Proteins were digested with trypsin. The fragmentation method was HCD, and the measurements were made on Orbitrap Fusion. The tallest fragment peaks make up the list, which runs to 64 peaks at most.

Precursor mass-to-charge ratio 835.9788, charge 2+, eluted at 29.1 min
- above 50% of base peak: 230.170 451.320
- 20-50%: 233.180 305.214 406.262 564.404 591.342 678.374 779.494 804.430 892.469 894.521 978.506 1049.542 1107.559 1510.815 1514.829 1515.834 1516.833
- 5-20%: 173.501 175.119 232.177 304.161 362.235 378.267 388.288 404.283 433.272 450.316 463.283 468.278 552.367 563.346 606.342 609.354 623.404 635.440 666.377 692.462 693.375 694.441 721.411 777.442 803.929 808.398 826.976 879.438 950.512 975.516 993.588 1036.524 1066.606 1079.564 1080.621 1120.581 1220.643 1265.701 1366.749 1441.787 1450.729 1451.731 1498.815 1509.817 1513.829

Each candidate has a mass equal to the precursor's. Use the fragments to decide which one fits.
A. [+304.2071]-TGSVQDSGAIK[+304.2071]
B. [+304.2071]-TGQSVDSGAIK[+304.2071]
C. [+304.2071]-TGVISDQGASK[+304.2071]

B
b and y ions matched in the spectrum: 14 for A, 18 for B and 5 for C.

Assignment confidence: very high, 99%
Fragment assignments: 305.214 tag ion, 378.267 a1, 406.262 b1, 451.320 y1, 463.283 b2, 563.346 a3, 564.404 y2, 591.342 b3, 635.440 y3, 678.374 b4, 692.462 y4, 777.442 b5, 779.494 y5, 826.976 p-H2O^2, 892.469 b6, 894.521 y6, 993.588 y7, 1036.524 b8, 1079.564 a9, 1080.621 y8, 1107.559 b9, 1220.643 b10, 1265.701 y10